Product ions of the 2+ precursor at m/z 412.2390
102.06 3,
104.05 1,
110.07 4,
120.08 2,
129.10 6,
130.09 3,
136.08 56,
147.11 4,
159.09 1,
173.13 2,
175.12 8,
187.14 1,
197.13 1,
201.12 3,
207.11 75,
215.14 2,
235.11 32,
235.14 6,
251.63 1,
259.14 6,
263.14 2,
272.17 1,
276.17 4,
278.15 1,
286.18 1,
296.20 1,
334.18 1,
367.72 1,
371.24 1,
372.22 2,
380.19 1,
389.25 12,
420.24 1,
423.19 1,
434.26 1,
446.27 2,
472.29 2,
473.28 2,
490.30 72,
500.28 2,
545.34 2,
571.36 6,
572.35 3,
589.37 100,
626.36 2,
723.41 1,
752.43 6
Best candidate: AYVTLTR
Estimated confidence: secure
Alternative assignments: none found
Explained intensity: 90%
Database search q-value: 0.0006
Identified fragments:
ion	m/z
y1	175.12
y2	276.17
y3	389.25
y4	490.30
y5	589.37
y6	752.43
b2	235.11
b3	334.18
y2-NH3	259.14
y3-NH3	372.22
y4-H2O	472.29
y4-NH3	473.28
y5-H2O	571.36
y5-NH3	572.35
y5-H2O(2+)	286.18
y6-H2O(2+)	367.72
a2	207.11
VT-CO internal	173.13
TL-CO internal	187.14
TL-H2O internal	197.13
VT internal	201.12
TL internal	215.14
YV-CO internal	235.14
YV internal	263.14
imm Y	136.08

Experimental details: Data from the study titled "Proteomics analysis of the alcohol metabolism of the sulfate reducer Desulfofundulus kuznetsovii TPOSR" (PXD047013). Sample: Desulfofundulus sp. TPOSR. Experimental condition: strain: TPOSR (DSM 110707); genome: GCF_011393055.1; material: cells; treatment: lactate (20 mM) as electron donor; time: mid-exponential phase. The protease used was trypsin. Run on Orbitrap Exploris 480, fragmented with HCD.